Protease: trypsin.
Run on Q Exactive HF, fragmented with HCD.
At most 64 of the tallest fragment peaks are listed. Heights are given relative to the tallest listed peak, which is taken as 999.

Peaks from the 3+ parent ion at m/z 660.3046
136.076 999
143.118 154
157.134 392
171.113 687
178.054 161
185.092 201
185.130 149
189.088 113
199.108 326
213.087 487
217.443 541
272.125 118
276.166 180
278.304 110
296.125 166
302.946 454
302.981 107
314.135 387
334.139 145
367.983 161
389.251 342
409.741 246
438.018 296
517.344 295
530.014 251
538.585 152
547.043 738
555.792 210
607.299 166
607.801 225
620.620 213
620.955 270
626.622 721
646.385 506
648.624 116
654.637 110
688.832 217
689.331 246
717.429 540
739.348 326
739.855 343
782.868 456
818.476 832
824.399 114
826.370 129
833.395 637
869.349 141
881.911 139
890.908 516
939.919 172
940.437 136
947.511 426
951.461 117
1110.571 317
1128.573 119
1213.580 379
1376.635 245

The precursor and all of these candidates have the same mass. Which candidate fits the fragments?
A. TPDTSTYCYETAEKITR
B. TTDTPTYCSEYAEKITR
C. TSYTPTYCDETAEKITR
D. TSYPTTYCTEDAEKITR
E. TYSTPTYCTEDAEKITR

TPDTSTYCYETAEKITR, candidate A.

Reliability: high, 99%
Labelled peaks:
| m/z | ion |
|---|---|
| 276.17 | y2 |
| 389.25 | y3 |
| 517.34 | y4 |
| 646.39 | y5 |
| 717.43 | y6 |
| 818.48 | y7 |
| 409.74 | y7 2+ |
| 947.51 | y8 |
| 1110.57 | y9 |
| 555.79 | y9 2+ |
| 1213.58 | y10 |
| 607.30 | y10 2+ |
| 1376.64 | y11 |
| 688.83 | y11 2+ |
| 739.35 | y12 2+ |
| 782.87 | y13 2+ |
| 833.40 | y14 2+ |
| 890.91 | y15 2+ |
| 626.62 | y16 3+ |
| 199.11 | b2 |
| 314.14 | b3 |
| 869.35 | b8 |
| 824.40 | y14-H2O 2+ |
| 881.91 | y15-H2O 2+ |
| 296.13 | b3-H2O |
| 171.11 | a2 |
| 654.64 | precursor-NH3 3+ |
| 185.09 | PD-CO internal |
| 189.09 | TS internal |
| 213.09 | PD internal |
| 136.08 | immonium Y |
| 607.80 | y10 2+ iso1 |
| 689.33 | y11 2+ iso1 |
| 739.86 | y12 2+ iso1 |